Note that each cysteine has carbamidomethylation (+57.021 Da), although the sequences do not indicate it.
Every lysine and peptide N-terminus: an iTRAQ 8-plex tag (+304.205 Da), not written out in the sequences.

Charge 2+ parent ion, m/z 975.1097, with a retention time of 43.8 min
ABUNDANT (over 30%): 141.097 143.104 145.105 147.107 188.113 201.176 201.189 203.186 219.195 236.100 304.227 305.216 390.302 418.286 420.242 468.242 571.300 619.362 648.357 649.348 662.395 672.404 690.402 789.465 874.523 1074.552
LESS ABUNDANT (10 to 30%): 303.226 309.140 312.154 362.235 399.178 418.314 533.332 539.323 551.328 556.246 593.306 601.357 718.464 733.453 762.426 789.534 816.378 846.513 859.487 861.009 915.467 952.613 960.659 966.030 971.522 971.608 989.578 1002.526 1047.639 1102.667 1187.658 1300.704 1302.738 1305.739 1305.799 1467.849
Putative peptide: LGGSAVISLEGKPL
Chance of being right: 0.99
Runners-up: none close
Elemental formula: C74[13C]14H153N21[15N]2O25
Calculated mass: 1948.1818 Da
Precursor error: +11.8 ppm
Source protein: Cofilin-1 (Cfl1, P45592)
Protein positions: 153-166
Protein's organism: Rattus norvegicus
Order taken from the database: G2-S4, I7-S8, G11-K12, P13-L14
Assigned peaks:
690.40 → b5+
789.47 → b6+
418.29 → b1+
619.36 → b4+
601.36 → b4-H2O+
718.46 → y4+
861.01 → b12++
1102.67 → b9+
989.58 → b8+

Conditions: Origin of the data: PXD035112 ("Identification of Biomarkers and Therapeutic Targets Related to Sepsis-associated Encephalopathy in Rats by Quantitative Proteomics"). Source organism: Rattus norvegicus. The sample: strain: Sprague-Dawley; material: whole brain tissue; time: 24 h after surgery; mixed groups: cecal ligation and puncture sepsis and sham surgery. Proteolysis: trypsin. Mass spectrometer used: TripleTOF 5600.